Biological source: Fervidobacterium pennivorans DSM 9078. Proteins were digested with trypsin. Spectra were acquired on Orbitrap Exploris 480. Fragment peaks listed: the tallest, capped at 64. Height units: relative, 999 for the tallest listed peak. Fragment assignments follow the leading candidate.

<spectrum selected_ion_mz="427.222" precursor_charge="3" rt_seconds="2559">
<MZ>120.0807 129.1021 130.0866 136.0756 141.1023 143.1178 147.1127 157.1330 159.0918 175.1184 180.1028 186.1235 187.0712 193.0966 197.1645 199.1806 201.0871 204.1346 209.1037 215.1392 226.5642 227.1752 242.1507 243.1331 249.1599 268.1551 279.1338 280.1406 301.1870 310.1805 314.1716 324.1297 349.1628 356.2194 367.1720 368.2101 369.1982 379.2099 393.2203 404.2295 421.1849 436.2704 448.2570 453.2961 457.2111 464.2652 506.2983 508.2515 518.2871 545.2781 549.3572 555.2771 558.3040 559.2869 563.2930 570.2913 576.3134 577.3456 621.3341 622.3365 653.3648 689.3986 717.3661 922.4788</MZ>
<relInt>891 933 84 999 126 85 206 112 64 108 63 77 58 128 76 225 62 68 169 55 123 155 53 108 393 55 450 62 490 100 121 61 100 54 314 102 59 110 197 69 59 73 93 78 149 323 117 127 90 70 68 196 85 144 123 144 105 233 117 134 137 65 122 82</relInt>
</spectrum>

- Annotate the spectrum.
  147.1127 (y1 +K); 457.2111 (y3 +M[Oxidation]Y); 570.2913 (y4 +L); 717.3661 (y5 +F); 209.1037 (b2 +AH); 367.1720 (b4 +TG); 563.2930 (b6 +PV); 129.1021 (y1-H2O); 130.0866 (y1-NH3); 506.2983 (y4-CH4SO); 653.3648 (y5-CH4SO); 349.1628 (b4-H2O); 545.2781 (b6-H2O); 120.0807 (imm. F); 136.0756 (imm. Y)

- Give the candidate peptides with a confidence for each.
  1. AHTGPVFLM[Oxidation]YK, secure, 99%

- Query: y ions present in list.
  y1, y3, y4 and y5.

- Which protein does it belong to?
  DUF1015 domain-containing protein (Ferpe_0324, H9UAC2), residues 141 to 151.

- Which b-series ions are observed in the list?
  b2, b4 and b6.

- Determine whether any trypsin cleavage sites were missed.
  No site was missed.